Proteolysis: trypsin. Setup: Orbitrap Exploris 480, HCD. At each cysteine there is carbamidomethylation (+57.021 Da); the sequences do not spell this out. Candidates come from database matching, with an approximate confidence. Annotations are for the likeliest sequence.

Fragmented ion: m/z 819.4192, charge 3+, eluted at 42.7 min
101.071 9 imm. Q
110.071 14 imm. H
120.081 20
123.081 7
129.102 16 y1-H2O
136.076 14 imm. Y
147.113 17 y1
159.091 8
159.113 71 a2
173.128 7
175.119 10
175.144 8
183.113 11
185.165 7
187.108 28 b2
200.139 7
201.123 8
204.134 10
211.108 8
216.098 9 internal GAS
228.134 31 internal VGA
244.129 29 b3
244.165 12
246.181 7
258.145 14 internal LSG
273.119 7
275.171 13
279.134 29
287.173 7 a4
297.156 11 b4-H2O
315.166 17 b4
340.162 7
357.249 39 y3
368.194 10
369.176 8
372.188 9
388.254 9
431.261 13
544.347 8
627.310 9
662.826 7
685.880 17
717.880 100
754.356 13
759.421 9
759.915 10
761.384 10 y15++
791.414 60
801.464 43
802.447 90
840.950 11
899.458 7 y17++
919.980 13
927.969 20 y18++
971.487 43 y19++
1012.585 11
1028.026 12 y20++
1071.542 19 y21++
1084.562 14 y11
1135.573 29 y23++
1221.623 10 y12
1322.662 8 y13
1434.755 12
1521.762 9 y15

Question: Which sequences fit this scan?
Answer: SVGASLSGYIAQTHGDQGLAADPIK
Estimated confidence: very high

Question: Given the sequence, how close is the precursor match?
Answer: Calc. m/z 819.4187, error +0.6 ppm.

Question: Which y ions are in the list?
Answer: y1, y3, y11, y12, y13, y15, y17, y18, y19, y20, y21 and y23.

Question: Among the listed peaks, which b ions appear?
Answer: b2, b3 and b4.

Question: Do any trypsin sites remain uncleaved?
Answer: There are none.